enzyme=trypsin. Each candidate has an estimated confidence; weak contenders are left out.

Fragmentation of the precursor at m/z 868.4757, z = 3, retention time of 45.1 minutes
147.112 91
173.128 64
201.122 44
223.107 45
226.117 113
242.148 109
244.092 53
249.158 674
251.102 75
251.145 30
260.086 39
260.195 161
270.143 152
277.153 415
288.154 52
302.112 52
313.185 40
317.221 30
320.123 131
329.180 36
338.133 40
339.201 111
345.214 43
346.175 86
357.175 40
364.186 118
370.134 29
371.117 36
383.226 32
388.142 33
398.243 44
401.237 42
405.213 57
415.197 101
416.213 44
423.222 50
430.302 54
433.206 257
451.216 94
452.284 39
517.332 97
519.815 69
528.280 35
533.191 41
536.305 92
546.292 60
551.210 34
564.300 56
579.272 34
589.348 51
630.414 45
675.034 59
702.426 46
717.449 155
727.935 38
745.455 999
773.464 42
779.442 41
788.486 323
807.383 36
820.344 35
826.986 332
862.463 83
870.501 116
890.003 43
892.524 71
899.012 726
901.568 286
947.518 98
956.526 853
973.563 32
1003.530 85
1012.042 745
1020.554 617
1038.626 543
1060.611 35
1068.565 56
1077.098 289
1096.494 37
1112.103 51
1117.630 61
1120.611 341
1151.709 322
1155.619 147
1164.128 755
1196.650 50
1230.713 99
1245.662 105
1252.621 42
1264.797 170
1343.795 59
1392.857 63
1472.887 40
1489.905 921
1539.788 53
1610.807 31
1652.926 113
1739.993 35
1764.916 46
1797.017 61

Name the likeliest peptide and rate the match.
IYSSLQDGSYPQLLHLASLSGILK, probability 0.99

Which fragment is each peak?
147.11 → y1
173.13 → internal SL-CO
201.12 → internal SL
223.11 → internal YS-CO
226.12 → internal PQ
242.15 → internal LQ
244.09 → internal QD
249.16 → a2
251.10 → internal YS
260.09 → internal DGS
260.20 → y2
270.14 → internal SSL-H2O
277.15 → b2
288.15 → internal SSL
320.12 → internal YSS-H2O
329.18 → internal SLQ
338.13 → internal YSS
339.20 → internal PQL
346.18 → b3-H2O
357.18 → internal LQD
364.19 → b3
388.14 → internal QDGS
416.21 → internal SSLQ
423.22 → a4
430.30 → y4
433.21 → b4-H2O
451.22 → b4
452.28 → internal PQLL
517.33 → y5
519.82 → y10²⁺
536.31 → a5
546.29 → b5-H2O
564.30 → b5
630.41 → y6
702.43 → internal PQLLHL
717.45 → y7
745.46 → y14²⁺
788.49 → y8
807.38 → b7
826.99 → y15²⁺
862.46 → precursor-H2O³⁺
870.50 → y16²⁺
890.00 → y17-H2O²⁺
899.01 → y17²⁺
901.57 → y9
947.52 → y18-H2O²⁺
956.53 → y18²⁺
1012.04 → y19-NH3²⁺
1020.55 → y19²⁺
1038.63 → y10
1077.10 → y20²⁺
1096.49 → b10-H2O
1112.10 → y21-NH3²⁺
1120.61 → y21²⁺
1151.71 → y11
1155.62 → y22-NH3²⁺
1164.13 → y22²⁺
1245.66 → y23²⁺
1264.80 → y12
1392.86 → y13
1472.89 → y14-NH3
1489.91 → y14
1739.99 → y16
1797.02 → y17